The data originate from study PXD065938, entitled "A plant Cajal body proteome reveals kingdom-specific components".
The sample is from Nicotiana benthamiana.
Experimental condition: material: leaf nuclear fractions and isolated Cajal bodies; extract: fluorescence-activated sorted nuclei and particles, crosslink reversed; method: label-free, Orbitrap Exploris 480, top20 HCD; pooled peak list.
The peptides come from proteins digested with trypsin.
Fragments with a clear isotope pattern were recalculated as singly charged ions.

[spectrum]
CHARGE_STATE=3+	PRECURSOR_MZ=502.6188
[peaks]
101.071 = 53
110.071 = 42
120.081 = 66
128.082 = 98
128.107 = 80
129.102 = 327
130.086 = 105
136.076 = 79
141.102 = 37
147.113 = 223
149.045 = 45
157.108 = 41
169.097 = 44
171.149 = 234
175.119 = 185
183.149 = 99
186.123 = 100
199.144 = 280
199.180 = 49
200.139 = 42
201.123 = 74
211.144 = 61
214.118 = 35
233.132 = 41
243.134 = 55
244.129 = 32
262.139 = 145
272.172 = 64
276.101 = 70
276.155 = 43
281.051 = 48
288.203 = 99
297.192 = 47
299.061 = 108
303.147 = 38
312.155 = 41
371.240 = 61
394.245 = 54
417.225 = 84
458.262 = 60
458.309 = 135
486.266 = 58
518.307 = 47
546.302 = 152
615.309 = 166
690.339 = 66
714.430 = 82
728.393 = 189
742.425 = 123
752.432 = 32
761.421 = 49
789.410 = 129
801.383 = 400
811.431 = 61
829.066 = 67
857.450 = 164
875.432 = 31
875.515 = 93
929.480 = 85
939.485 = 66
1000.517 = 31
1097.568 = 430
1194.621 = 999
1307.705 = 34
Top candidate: VVLPPAKPGQEQSR
Reliability: firm
PTMs: none; Theoretical neutral mass: 1504.8362 Da; Mass error: -1.1 ppm; Share of listed intensity explained: 40%; Backbone bonds with an ion: 7 of 13; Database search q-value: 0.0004; Order taken from the database: P8-S13
Matched peaks: 175.119 is y1; 801.383 is y7; 929.480 is y8; 1000.517 is y9; 1097.568 is y10; 1194.621 is y11; 1307.705 is y12; 199.144 is b2; 157.108 is y1-H2O; 171.149 is a2; 297.192 is int(PAK); 394.245 is int(PPAK); 101.071 is immonium Q